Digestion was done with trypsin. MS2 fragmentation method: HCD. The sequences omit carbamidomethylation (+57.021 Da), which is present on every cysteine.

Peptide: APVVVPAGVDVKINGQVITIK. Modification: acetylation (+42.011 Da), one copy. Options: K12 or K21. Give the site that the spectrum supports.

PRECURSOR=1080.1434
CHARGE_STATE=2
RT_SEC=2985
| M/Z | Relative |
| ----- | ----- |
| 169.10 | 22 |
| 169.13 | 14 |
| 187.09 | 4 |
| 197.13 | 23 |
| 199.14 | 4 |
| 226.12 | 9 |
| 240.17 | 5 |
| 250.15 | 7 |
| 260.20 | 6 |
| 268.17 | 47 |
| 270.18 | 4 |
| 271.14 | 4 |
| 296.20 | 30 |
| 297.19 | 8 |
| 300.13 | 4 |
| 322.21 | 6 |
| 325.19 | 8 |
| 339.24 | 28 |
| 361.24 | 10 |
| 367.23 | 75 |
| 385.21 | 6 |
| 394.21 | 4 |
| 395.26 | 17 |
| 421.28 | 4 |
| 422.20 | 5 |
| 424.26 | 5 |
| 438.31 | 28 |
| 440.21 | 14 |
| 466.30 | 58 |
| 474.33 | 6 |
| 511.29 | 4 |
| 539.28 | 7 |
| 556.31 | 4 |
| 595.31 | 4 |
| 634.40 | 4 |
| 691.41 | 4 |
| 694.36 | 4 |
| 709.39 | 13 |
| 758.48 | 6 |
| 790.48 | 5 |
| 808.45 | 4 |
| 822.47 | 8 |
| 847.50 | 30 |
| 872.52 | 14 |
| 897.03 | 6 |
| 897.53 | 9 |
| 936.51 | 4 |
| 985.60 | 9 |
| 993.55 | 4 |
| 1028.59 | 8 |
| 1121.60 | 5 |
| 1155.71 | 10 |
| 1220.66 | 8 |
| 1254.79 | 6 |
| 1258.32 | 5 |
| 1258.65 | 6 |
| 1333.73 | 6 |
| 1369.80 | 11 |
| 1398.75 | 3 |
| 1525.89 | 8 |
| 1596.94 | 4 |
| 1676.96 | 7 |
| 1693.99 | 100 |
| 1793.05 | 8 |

Fits K12, not K21: y3 at 361.24, y8 at 872.52 and y9 at 985.60. The site is K12, that is, APVVVPAGVDVK(ac)INGQVITIK.

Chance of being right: 0.90
Fragment matches:
260.20 → y2
361.24 → y3
474.33 → y4
758.48 → y7
872.52 → y8
985.60 → y9
1155.71 → y10
1254.79 → y11
1369.80 → y12
1525.89 → y14
1596.94 → y15
1693.99 → y16
847.50 → y16(2+)
1793.05 → y17
897.03 → y17(2+)
169.10 → b2
268.17 → b3
367.23 → b4
466.30 → b5
634.40 → b7
691.41 → b8
790.48 → b9
1676.96 → y16-17
250.15 → b3-18
240.17 → a3
339.24 → a4
438.31 → a5
169.13 → internal PV-28
197.13 → internal PV
199.14 → internal VV
226.12 → internal PAG
270.18 → internal VK(ac)
296.20 → internal PVV
300.13 → internal NGQ
325.19 → internal VPAG
385.21 → internal DVK(ac)
395.26 → internal PVVV
440.21 → internal PAGVD
539.28 → internal PAGVDV
897.53 → y17(2+) iso1